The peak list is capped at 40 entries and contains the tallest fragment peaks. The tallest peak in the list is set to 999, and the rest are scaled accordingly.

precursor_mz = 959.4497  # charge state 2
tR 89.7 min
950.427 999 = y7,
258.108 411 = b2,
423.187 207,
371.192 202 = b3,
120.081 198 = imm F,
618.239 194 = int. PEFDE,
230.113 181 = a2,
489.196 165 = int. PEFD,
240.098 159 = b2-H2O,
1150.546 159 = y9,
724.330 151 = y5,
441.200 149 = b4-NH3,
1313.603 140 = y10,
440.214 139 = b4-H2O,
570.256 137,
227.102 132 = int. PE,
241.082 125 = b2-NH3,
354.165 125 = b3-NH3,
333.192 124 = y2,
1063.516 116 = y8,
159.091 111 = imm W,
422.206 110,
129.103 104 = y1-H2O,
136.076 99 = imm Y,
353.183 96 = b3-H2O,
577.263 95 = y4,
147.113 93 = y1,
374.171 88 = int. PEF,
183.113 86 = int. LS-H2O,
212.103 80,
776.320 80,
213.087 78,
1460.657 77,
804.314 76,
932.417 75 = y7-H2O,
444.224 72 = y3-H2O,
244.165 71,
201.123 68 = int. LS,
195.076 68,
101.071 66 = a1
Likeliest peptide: QELSFYSIPEFDEWK
Assignment confidence: 0.99
Modifications: none
Precursor error: +0.8 ppm
Cleavages seen: 10 of 14
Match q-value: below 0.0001
From protein: DNA topoisomerase 2-beta (TOP2B, Q02880)
Residues: 606-620
Observed mass: 1916.885 Da
Residues whose order the peaks leave open: Q1-E2, S4-F5, P9-E10, D12-E13

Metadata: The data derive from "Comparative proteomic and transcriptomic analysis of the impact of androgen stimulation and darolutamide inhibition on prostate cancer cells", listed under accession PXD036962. The material is from Homo sapiens. Sample conditions: strain: VCaP; material: prostate cancer cell line. The digestion used trypsin. Note that the data were acquired on Q Exactive Plus with HCD fragmentation.